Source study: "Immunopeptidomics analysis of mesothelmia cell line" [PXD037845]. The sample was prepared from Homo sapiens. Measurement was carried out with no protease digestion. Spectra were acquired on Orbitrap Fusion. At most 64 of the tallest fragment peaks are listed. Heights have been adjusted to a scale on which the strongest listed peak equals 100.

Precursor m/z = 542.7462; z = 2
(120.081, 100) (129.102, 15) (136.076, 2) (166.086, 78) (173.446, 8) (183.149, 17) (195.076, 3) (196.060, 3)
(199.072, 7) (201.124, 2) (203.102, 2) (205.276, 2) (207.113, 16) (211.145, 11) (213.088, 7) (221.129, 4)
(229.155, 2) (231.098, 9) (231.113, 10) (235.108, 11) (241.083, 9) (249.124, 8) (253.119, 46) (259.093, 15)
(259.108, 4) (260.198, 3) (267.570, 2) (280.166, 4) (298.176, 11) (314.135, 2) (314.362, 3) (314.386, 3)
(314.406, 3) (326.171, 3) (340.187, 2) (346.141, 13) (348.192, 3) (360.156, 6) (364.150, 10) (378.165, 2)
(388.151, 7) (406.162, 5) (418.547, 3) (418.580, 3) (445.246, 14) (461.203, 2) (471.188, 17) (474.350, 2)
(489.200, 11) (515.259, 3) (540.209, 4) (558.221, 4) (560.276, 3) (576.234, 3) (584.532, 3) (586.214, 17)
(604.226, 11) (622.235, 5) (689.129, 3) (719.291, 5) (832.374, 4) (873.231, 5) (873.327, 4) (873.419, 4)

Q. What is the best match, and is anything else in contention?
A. EEFTDPLSF [99%]

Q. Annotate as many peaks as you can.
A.
ion	m/z
imm(F)	120.08
y1	166.09
y2	253.12
internal PL-CO	183.15
b2	259.09
y4-H2O	445.25
internal FTD-H2O	346.14
internal PLS	298.18
b5-H2O	604.23
b4-H2O	489.20
internal PL	211.15
y2-H2O	235.11
internal FTD	364.15
internal FT-H2O	231.11
b2-H2O	241.08
a2	231.10
internal FT	249.12
b3-H2O	388.15
internal DP	213.09
b5	622.24
b6	719.29
b3	406.16
internal PLS-H2O	280.17
b7	832.37
internal FT-CO	221.13
internal DPL	326.17
y3-H2O	348.19
y5-H2O	560.28
internal FTDP	461.20
internal LS	201.12
internal TDP	314.14
a3	378.17

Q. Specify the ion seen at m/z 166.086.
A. Ion: y1. m/z: 166.086. Corresponds to the last residue (F), charge 1+.

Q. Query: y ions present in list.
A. y1 and y2.